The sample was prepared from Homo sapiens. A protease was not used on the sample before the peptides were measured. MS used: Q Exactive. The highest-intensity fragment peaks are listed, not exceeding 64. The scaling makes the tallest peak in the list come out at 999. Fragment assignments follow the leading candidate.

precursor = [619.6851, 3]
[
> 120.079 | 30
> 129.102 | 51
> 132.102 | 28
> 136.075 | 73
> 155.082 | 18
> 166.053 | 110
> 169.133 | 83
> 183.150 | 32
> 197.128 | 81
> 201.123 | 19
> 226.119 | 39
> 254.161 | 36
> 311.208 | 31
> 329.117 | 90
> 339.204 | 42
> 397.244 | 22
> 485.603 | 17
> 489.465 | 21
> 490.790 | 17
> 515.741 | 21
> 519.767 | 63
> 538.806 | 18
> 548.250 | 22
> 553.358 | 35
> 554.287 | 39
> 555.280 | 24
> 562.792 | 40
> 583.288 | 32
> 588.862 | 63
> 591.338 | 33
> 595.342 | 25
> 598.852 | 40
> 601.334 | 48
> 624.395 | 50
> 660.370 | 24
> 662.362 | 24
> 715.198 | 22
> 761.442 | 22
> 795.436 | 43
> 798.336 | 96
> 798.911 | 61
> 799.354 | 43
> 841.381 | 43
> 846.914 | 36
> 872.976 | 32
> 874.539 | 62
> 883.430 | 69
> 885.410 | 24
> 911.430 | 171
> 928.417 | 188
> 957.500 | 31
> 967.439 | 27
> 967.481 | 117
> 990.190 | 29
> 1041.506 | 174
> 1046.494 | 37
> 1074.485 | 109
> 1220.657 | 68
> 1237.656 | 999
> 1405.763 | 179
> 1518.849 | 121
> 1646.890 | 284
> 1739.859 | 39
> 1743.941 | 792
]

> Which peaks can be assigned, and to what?
y4 = 553.358 | y5 = 624.395 | y6 = 761.442 | y7 = 874.539 | y9²⁺ = 538.806 | y10²⁺ = 595.342 | y12 = 1405.763 | y13 = 1518.849 | y14²⁺ = 795.436 | y15 = 1646.890 | y16 = 1743.941 | b4 = 339.204 | a2 = 183.150 | a4 = 311.208 | int PGA = 226.119 | int PGALSE = 555.280

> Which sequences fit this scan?
LPGALSELSDLHAHKLR (prob. 0.99)